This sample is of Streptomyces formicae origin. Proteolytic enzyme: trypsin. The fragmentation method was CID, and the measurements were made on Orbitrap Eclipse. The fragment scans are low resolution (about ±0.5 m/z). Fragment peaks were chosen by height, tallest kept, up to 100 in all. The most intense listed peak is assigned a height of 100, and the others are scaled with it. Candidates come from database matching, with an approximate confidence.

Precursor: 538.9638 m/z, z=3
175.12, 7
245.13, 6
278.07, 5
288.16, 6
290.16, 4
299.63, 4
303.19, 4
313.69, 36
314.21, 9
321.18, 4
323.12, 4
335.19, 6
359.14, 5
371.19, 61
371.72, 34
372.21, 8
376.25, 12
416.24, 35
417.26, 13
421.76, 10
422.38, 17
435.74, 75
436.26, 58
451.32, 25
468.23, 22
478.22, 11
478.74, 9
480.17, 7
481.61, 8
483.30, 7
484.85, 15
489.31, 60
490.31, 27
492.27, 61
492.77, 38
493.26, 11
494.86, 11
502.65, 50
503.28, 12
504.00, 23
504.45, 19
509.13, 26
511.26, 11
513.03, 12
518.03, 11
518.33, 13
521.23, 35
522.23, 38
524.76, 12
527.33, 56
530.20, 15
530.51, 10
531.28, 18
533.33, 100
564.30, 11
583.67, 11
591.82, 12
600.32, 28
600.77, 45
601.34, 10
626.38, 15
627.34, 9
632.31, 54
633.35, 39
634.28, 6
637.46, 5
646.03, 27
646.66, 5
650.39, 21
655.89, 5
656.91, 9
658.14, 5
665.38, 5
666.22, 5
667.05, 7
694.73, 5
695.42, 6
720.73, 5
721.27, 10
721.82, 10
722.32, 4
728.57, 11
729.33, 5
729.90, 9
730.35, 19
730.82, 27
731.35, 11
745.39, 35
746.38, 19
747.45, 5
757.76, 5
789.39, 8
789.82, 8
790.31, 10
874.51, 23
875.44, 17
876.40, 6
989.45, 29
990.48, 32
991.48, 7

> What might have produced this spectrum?
* [TMTpro]-ALHDELTDLQR - very strong

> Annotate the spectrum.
{"175.12": "y1", "303.19": "y2", "313.69": "b3 2+", "371.19": "b4 2+", "376.25": "b1", "416.24": "y3", "417.26": "y3 isotope", "435.74": "b5 2+", "489.31": "b2", "492.27": "b6 2+", "531.28": "y4", "533.33": "prec-H2O 3+", "600.77": "b8 2+", "626.38": "b3", "632.31": "y5", "656.91": "b9 2+", "745.39": "y6", "746.38": "y6 isotope", "874.51": "y7", "989.45": "y8"}

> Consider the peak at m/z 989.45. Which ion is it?
The peak at m/z 989.45 comes from y8, that is, the last 8 residues (DELTDLQR), charge 1+.